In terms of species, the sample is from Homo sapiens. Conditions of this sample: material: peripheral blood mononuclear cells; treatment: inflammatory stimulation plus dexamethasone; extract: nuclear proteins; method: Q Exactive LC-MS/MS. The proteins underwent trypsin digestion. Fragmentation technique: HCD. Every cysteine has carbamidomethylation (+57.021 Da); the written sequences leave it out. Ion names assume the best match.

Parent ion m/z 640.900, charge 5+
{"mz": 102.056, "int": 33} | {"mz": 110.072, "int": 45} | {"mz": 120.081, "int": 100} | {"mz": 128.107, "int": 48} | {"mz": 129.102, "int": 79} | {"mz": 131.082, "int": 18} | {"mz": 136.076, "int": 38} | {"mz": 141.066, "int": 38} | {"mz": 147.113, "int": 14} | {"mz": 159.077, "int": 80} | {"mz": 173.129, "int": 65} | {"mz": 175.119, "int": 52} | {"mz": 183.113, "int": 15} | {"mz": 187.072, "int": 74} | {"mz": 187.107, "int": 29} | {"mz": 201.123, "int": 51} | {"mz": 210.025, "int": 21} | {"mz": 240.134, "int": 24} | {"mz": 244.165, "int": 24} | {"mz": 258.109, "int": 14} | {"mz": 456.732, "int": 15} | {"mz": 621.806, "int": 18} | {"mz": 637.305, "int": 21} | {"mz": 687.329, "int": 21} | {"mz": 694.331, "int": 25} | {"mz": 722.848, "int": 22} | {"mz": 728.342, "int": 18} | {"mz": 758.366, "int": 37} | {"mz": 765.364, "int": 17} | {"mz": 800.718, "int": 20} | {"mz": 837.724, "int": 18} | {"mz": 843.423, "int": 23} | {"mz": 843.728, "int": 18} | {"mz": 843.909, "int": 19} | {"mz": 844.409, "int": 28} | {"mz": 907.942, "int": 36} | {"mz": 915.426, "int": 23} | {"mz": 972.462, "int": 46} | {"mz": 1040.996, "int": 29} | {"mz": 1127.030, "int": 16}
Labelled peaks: [(175.119, "y1 +R"), (456.732, "y7^2+"), (621.806, "y10^2+ +SKD"), (687.329, "y11^2+ +M"), (722.848, "y12^2+ +A"), (758.366, "y13^2+ +A"), (843.423, "y15^2+ +AV"), (907.942, "y16^2+ +E"), (972.462, "y17^2+ +E"), (1040.996, "y18^2+ +H"), (694.331, "y18^3+"), (1127.030, "y20^2+ +AT"), (800.718, "y21^3+ +F"), (843.728, "y22^3+ +E"), (201.123, "b2 +VT"), (183.113, "b2-H2O"), (240.134, "b3-H2O"), (173.129, "a2"), (637.305, "prec-H2O^5+"), (131.082, "int TG-CO"), (141.066, "int TG-H2O"), (159.077, "int TG"), (187.072, "int GE"), (258.109, "int GEA"), (102.056, "E immonium"), (110.072, "H immonium"), (120.081, "F immonium")]
Suggested sequence: VTGEADVEFATHEEAVAAMSKDRANMQHR (high)
Formula: C132H210N42O47S2 | Theoretical neutral mass: 3199.4775 Da | Taxon: Homo sapiens | Neutral mass: 3199.464 Da | Order not fixed by the main ion series: V1-T2, G3-V7, A10-T11, A15-V16, S20-D22, R23-H28